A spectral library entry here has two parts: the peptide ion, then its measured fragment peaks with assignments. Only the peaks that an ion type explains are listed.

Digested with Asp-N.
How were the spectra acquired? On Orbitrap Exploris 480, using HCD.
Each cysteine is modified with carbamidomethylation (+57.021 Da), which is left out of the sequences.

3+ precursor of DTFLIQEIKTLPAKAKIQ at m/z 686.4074
120.081 100 imm. F
147.077 18 y1+
189.086 24 a2+
199.072 14 b2-H2O+
215.140 7 internal-TL
217.082 33 b2+
233.165 8 internal-FL-CO
242.151 9 y2-H2O+
258.109 10 internal-QE
260.161 9 y2+
261.161 11 internal-FL
346.140 53 b3-H2O+
364.150 42 b3+
368.232 6 internal-PAKA
371.193 17 internal-IQE
378.242 33 y7++
388.256 15 y3+
441.318 9 internal-KAKI
459.293 11 y4+
477.235 22 b4+
484.278 11 internal-LIQE
496.327 12 internal-PAKAK
605.899 11 y11++
609.409 20 internal-PAKAKI
661.416 17 y12-H2O++
670.422 10 y12++
725.444 8 y13-H2O++
725.943 21 y13-NH3++
734.448 13 y13++
734.954 20 y13++ isotope
755.478 66 y7+
790.993 24 y14++
791.496 32 y14++ isotope
847.536 19 y15++
868.563 12 y8+
921.066 8 y16++
969.613 13 y9+
1097.707 13 y10+
1189.645 12 b10+
ID confidence: high

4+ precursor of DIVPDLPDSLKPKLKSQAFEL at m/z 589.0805
120.081 11 imm. F
132.102 16 y1+
169.134 2 internal-VP-CO
185.092 11 internal-PD-CO
197.128 5 internal-VP
201.123 100 a2+
213.087 54 internal-PD
229.118 60 b2+
243.134 14 y2-H2O+
261.145 2 y2+
277.119 5 internal-FE
300.119 5 internal-PDS
312.155 2 internal-VPD
326.171 17 internal-PDL
328.187 7 b3+
413.204 6 internal-LPDS
538.253 3 internal-PDLPD
541.299 5 internal-PDSLK
580.838 2 y10++
625.284 3 internal-PDLPDS
676.046 8 y18+++
744.944 2 y13++
745.444 3 y13++ isotope
802.457 2 y14++
841.977 7 y15-H2O++
850.983 25 y15++
907.525 6 y16++
965.040 7 y17++
1013.563 2 y18++
1160.668 13 y10+
ID confidence: high

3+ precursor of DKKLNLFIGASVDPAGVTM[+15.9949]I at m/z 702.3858
120.081 100 imm. F
132.102 57 y1+
215.140 55 y2-CH4SO+
216.098 30 internal-GAS
226.119 57 b2-H2O+
228.135 24 internal-AGV
279.138 99 y2+
302.136 30 internal-SVD
325.189 37 internal-PAGV
341.147 35 internal-DPAG
372.224 18 b3+
380.185 66 y3+
573.273 19 internal-PAGVTM[+15.9949]
599.350 22 b5+
640.370 38 y7-CH4SO+
704.362 28 y7+
712.438 23 b6+
785.433 23 b15++
813.951 34 b16++
814.451 57 b16++ isotope
819.402 18 y8+
842.480 27 b7-NH3+
859.509 30 b7+
972.588 44 b8+
1029.599 19 b9+
1100.654 29 b10+
1401.785 32 b13+
1402.784 34 b13+ isotope
ID confidence: high

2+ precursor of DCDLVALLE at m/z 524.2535
130.050 21 y1-H2O+
148.061 100 y1+
261.144 56 y2+
276.065 20 b2+
389.149 14 internal-CDL
391.093 34 b3+
504.177 30 b4+
603.244 14 b5+
674.285 34 b6+
ID confidence: high